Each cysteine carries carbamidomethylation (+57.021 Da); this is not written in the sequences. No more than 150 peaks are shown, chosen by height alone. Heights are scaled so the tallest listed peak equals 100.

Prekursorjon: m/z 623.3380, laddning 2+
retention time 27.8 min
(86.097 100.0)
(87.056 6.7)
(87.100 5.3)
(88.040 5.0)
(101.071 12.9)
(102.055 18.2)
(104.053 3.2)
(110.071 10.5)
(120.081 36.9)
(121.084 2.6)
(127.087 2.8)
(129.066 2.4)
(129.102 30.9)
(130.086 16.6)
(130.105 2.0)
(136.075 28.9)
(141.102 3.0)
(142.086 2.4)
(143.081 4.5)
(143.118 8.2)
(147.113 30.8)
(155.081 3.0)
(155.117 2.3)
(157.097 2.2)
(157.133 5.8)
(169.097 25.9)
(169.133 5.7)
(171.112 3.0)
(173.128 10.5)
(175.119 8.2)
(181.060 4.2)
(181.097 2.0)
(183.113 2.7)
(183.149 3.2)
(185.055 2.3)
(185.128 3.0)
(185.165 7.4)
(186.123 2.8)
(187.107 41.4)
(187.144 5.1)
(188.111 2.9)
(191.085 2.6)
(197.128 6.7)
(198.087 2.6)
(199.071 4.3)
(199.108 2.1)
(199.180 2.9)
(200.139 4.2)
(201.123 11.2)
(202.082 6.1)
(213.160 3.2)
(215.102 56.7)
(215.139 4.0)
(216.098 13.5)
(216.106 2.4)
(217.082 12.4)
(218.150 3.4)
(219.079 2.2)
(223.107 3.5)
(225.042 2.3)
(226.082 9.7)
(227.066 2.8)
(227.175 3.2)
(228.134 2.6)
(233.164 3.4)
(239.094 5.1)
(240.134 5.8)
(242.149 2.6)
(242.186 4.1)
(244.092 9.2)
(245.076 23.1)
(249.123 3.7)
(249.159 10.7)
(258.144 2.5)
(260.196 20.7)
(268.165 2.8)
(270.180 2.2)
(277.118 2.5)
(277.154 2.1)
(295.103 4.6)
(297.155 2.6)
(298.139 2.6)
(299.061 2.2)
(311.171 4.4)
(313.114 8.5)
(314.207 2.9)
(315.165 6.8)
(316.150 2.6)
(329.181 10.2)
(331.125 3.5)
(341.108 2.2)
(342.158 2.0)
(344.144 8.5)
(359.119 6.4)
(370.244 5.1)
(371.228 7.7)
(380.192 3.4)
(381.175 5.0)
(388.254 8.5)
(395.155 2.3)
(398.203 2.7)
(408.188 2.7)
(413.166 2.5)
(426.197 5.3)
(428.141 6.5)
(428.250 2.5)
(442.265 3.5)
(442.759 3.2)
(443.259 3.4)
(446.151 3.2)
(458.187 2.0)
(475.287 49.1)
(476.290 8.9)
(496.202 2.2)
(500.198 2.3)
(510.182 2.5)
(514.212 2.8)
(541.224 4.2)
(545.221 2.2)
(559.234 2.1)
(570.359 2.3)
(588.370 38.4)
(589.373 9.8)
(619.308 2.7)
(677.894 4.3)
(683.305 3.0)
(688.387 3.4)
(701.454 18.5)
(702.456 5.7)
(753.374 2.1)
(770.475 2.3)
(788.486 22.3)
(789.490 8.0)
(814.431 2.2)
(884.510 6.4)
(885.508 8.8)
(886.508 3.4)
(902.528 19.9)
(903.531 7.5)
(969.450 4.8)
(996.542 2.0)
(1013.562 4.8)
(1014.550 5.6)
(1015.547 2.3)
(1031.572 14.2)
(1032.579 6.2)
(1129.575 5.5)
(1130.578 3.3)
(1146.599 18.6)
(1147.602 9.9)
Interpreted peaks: 86.097 -> L/I immonium, 87.056 -> N immonium, 87.100 -> L/I immonium 13C, 88.040 -> D immonium, 101.071 -> Q immonium, 102.055 -> E immonium, 129.102 -> y1-H2O, 130.086 -> y1-NH3, 130.105 -> y1-H2O 13C, 147.113 -> y1, 173.128 -> int(SL-CO), 183.113 -> int(SL-H2O), 187.107 -> a2, 188.111 -> a2 13C, 198.087 -> int(SQ-H2O), 199.180 -> int(LL-CO), 201.123 -> int(SL), 202.082 -> int(NS), 215.102 -> b2, 216.098 -> int(SQ), 216.106 -> b2 13C, 217.082 -> int(DE-CO), 226.082 -> int(EN-H2O), 227.066 -> int(DE-H2O), 227.175 -> int(LL), 242.149 -> int(QL), 242.186 -> y2-H2O, 244.092 -> int(EN), 245.076 -> int(DE), 260.196 -> y2, 297.155 -> int(NSL-H2O), 311.171 -> int(LSQ-H2O), 313.114 -> int(ENS-H2O), 314.207 -> int(SLL), 315.165 -> int(NSL), 316.150 -> a3, 329.181 -> int(LSQ), 331.125 -> int(ENS), 341.108 -> int(DEN-H2O), 344.144 -> b3, 359.119 -> int(DEN), 370.244 -> y3-H2O, 371.228 -> y3-NH3, 388.254 -> y3, 428.250 -> int(NSLL), 442.265 -> int(LLSQ), 442.759 -> y8-H2O^2, 443.259 -> y8-NH3^2, 446.151 -> int(DENS), 458.187 -> b4, 475.287 -> y4, 476.290 -> y4 13C, 545.221 -> b5, 570.359 -> y5-H2O, 588.370 -> y5, 589.373 -> y5 13C, 701.454 -> y6, 702.456 -> y6 13C, 753.374 -> b7-H2O, 770.475 -> y7-H2O, 788.486 -> y7, 789.490 -> y7 13C, 884.510 -> y8-H2O, 885.508 -> y8-NH3, 886.508 -> y8-NH3 13C, 902.528 -> y8, 903.531 -> y8 13C, 969.450 -> b9-NH3, 1013.562 -> y9-H2O, 1014.550 -> y9-NH3, 1015.547 -> y9-NH3 13C, 1031.572 -> y9, 1032.579 -> y9 13C, 1129.575 -> y10-NH3, 1130.578 -> y10-NH3 13C, 1146.599 -> y10, 1147.602 -> y10 13C
Candidate: VDENSLLSQLK
Match confidence: 99%
Modified residues: none
Calculated monoisotopic mass: 1244.6612 Da
Share of listed intensity explained: 71%
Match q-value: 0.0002
Protein's organism: Acetivibrio thermocellus
Order not fixed by the main ion series: none

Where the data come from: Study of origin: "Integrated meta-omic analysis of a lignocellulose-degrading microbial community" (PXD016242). Conditions of this sample: organism: SEM1b microbial consortium (Ruminiclostridium thermocellum, Coprothermobacter proteolyticus, Methanothermobacter thermautotrophicus and others); material: cells from culture; medium: spruce cellulose medium; time: 13 h. The sample was digested using trypsin. The spectra come from Q Exactive, and fragmentation was by HCD.